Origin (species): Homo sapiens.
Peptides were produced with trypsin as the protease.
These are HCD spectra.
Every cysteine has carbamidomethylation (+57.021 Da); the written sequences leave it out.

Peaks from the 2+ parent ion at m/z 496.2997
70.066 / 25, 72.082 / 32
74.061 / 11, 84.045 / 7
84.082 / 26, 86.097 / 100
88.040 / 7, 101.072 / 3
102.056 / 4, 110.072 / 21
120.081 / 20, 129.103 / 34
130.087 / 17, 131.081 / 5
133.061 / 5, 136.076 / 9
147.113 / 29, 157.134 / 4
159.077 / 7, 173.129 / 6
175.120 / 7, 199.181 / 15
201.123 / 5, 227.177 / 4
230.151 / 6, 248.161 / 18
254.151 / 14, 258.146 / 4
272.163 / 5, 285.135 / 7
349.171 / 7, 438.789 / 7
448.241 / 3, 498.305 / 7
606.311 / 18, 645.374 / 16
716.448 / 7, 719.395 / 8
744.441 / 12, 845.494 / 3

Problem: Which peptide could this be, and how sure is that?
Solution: DRIIFVTK
Estimated confidence: almost certain, 99%

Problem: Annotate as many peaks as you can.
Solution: V immonium (72.082), T immonium (74.061), K-NH3 immonium (84.082), L/I immonium (86.097), a1 (88.040), F immonium (120.081), y1-H2O (129.103), y1-NH3 (130.087), y1 (147.113), VT-CO internal (173.129), II-CO internal (199.181), VT internal (201.123), II internal (227.177), y2-H2O (230.151), y2 (248.161), y7++ (438.789), b4 (498.305), b5 (645.374), a6 (716.448), b6 (744.441), b7 (845.494)
Probable second peptide in the scan: ASLISAVSDK (2+, m/z 495.78): b2 (159.077), b3 (272.163), y3 (349.171), y4 (448.241), y6 (606.311), y7 (719.395)